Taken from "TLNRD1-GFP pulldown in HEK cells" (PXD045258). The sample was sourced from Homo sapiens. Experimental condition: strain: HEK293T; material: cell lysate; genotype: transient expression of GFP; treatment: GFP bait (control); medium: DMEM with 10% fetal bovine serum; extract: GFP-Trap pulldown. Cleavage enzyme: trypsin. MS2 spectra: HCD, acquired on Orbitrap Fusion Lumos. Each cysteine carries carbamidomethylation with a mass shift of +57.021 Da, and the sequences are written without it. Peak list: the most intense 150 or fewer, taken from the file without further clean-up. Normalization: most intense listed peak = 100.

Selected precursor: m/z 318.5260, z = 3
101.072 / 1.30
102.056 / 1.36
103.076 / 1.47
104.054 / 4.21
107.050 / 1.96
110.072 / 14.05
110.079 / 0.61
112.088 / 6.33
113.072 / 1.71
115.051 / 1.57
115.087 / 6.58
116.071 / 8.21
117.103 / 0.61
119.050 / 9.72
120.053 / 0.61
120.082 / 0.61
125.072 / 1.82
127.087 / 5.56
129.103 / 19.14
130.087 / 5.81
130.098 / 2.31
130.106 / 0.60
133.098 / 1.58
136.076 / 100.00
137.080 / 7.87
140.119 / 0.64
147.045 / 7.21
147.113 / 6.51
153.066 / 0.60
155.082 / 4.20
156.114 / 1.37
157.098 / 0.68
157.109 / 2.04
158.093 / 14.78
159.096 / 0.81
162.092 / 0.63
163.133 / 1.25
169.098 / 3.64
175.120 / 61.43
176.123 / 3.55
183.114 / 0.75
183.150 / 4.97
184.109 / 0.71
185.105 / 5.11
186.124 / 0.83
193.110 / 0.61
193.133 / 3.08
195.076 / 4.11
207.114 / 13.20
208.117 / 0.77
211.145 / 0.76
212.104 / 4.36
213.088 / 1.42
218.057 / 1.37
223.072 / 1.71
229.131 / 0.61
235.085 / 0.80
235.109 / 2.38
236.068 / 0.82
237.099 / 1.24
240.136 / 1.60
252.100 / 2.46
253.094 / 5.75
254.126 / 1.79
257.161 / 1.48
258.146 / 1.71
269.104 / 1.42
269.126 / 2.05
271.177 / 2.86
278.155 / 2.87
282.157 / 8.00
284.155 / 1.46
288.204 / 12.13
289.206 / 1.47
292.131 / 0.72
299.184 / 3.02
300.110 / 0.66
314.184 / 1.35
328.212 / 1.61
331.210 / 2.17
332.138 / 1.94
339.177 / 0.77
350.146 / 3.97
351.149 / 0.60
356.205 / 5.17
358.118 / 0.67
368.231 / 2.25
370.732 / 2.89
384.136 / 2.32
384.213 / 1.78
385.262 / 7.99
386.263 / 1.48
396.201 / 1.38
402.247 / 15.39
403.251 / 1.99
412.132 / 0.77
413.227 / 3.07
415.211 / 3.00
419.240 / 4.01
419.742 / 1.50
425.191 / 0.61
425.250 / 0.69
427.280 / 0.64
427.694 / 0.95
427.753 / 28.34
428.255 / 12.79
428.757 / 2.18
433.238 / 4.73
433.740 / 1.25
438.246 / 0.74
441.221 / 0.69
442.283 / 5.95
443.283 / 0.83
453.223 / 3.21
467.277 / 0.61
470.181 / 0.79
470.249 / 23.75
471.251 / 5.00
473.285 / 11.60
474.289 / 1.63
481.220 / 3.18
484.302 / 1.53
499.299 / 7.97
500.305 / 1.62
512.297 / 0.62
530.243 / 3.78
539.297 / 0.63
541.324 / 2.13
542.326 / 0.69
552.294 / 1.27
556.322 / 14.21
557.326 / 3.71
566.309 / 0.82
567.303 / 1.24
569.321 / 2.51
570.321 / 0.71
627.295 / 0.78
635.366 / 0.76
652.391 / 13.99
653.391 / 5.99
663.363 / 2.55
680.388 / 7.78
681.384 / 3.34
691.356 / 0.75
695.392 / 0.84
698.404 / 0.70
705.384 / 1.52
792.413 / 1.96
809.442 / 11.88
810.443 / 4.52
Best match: VNR(me2)GGGPIR
Confidence in the match: fairly high
PTMs: dimethylation on R3; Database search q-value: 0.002; Residues whose order the peaks leave open: none
Peak annotations: 175.120 y1 +R, 288.204 y2 +I, 385.262 y3 +P, 193.133 y3++, 442.283 y4 +G, 499.299 y5 +G, 556.322 y6 +G, 370.732 y7++ +R(me2), 427.753 y8++ +N, 512.297 b5, 569.321 b6 +G, 157.109 y1-H2O, 158.093 y1-NH3, 271.177 y2-NH3, 368.231 y3-NH3, 425.250 y4-NH3, 539.297 y6-NH3, 419.240 y8-NH3++, 438.246 b4-NH3, 552.294 b6-NH3, 186.124 a2, 484.302 a5, 541.324 a6, 212.104 GGP internal, 269.126 GGGP internal, 299.184 R(me2)GG internal, 356.205 NR(me2)G internal, 413.227 NR(me2)GG internal, 112.088 Imm-R-NH3, 159.096 y1-NH3 isotope, 176.123 y1 isotope, 289.206 y2 isotope, 386.263 y3 isotope, 419.742 y8-NH3++ isotope, 428.255 y8++ isotope, 428.757 y8++ 2nd isotope, 443.283 y4 isotope, 500.305 y5 isotope, 542.326 a6 isotope, 557.326 y6 isotope, 570.321 b6 isotope